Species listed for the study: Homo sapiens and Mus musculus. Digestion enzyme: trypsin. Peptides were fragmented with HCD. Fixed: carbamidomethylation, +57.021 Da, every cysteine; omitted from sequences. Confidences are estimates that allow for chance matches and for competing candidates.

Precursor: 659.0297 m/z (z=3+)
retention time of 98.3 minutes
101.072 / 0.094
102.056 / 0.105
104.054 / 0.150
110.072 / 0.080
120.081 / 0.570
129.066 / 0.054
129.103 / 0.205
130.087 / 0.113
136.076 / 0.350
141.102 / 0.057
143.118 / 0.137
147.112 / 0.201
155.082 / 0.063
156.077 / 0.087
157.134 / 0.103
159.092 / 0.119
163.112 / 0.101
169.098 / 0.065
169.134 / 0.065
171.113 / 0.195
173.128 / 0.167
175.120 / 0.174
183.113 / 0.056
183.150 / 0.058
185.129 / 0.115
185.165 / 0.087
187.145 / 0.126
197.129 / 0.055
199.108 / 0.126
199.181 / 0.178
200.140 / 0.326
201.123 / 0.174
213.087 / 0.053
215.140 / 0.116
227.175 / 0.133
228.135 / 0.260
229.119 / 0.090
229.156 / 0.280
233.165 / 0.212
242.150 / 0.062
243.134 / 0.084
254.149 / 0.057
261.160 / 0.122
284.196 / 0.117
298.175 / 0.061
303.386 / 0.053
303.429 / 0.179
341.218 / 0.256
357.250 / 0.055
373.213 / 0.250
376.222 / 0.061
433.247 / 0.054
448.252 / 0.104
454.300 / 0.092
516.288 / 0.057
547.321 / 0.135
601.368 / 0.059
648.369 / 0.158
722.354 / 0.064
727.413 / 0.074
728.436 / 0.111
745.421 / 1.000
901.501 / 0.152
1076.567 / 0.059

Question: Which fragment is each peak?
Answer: [(745.421, "y7"), (120.081, "immonium F"), (200.140, "a2"), (228.135, "b2"), (341.218, "b3"), (373.213, "y7++"), (233.165, "int(IF-CO)"), (171.113, "int(LG)"), (199.181, "int(LI-CO)"), (201.123, "int(TV)"), (175.120, "y1"), (173.128, "int(TV-CO)"), (648.369, "y6"), (901.501, "y9"), (104.054, "immonium M"), (143.118, "int(LG-CO)"), (547.321, "y5"), (227.175, "int(LI)"), (199.108, "int(PT)"), (261.160, "int(IF)"), (448.252, "y4"), (454.300, "b4"), (727.413, "y7-H2O"), (169.134, "int(VP-CO)"), (298.175, "int(VPT)"), (601.368, "b5"), (254.149, "int(GVP)"), (183.113, "int(TV-H2O)"), (197.129, "int(VP)")]

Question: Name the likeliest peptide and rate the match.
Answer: NLIIFLGDGMGVPTVTATR, confident, 99%

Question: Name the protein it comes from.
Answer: Intestinal-type alkaline phosphatase (Iap, P24822, Mus musculus), residues 54 to 72 (not unique: other genes encoding it, 2).

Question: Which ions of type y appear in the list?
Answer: y1, y4, y5, y6, y7 and y9.

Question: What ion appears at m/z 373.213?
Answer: Peak at m/z 373.213, assigned y7++: the last 7 residues (PTVTATR), charge 2+.

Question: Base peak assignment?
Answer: The peak at m/z 745.421 is y7: the last 7 residues (PTVTATR), charge 1+.